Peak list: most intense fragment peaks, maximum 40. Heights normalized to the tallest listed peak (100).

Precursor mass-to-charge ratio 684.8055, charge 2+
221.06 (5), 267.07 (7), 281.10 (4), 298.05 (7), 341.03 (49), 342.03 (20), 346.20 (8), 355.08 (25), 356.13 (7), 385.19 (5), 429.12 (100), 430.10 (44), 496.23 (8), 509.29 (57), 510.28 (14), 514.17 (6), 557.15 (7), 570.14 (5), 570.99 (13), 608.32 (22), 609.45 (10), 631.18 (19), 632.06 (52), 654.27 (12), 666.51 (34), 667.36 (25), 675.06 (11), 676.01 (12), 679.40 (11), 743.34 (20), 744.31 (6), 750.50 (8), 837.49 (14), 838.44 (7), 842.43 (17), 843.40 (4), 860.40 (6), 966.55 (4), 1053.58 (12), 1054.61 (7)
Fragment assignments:
| m/z | ion |
|---|---|
| 298.05 | b2-H2O |
| 346.20 | y3 |
| 385.19 | b3-H2O |
| 509.29 | y4 |
| 510.28 | y4 isotope |
| 514.17 | b4-H2O |
| 608.32 | y5 |
| 609.45 | y5 isotope |
| 676.01 | prec-H2O^2 |
| 679.40 | y6 |
| 743.34 | b7-H2O |
| 744.31 | b7-H2O isotope |
| 750.50 | y7 |
| 837.49 | y8 |
| 838.44 | y8 isotope |
| 842.43 | b8-H2O |
| 860.40 | b8 |
| 966.55 | y9 |
| 1053.58 | y10 |
| 1054.61 | y10 isotope |
Rank 1: EE[Carbamidomethyl]SESAAVYNGR (very low, 35%); else E[Carbamidomethyl]ESESAAVYNGR (very low, 35%)

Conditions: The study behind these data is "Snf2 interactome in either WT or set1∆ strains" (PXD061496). organism=Saccharomyces cerevisiae. Proteolytic enzyme: trypsin. The instrument in this experiment was Orbitrap Fusion. Fragments were measured at unit resolution, so match them within 0.5 m/z.